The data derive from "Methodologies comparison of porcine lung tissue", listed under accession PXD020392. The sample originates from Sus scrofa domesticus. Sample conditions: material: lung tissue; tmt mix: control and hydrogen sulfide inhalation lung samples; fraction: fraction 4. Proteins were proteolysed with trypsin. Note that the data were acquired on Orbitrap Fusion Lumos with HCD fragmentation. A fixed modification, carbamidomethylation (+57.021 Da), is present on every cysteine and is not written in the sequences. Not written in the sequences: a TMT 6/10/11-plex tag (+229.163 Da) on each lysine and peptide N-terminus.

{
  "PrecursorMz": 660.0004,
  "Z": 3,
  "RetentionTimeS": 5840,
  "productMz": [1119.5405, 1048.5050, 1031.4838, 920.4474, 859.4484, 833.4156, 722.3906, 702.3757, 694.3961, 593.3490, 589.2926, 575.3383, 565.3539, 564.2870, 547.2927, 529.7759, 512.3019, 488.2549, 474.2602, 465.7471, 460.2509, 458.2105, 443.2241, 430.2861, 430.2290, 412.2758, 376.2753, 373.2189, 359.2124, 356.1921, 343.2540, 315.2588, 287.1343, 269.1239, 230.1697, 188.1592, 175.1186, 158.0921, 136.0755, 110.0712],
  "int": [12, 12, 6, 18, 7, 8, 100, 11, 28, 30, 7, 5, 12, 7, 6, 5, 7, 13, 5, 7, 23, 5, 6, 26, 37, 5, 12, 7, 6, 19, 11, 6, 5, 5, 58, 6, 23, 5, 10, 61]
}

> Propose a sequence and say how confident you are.
LSYEHAQSMIESPTR
Match probability: 99%

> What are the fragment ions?
110.0712 is H immonium, 136.0755 is Y immonium, 158.0921 is y1-17, 175.1186 is y1, 230.1697 is tag ion, 269.1239 is internal-AQS-18, 287.1343 is internal-AQS, 315.2588 is a1, 343.2540 is b1, 356.1921 is y3-17, 373.2189 is y3, 412.2758 is b2-18, 430.2290 is b5(2+), 430.2861 is b2, 443.2241 is y4-17, 460.2509 is y4, 465.7471 is b6(2+), 529.7759 is b7(2+), 564.2870 is b8-18(2+), 565.3539 is a3, 575.3383 is b3-18, 589.2926 is y5, 593.3490 is b3, 694.3961 is a4, 702.3757 is y6, 722.3906 is b4, 833.4156 is y7, 859.4484 is b5, 920.4474 is y8, 1031.4838 is y9-17, 1048.5050 is y9, 1119.5405 is y10

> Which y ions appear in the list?
y1, y3, y4, y5, y6, y7, y8, y9 and y10.

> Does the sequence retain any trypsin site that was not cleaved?
None were missed.

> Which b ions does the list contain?
b1, b2, b3, b4, b5, b6 and b7.

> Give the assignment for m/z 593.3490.
m/z 593.3490 = b3; the first 3 residues (LSY), charge 1+.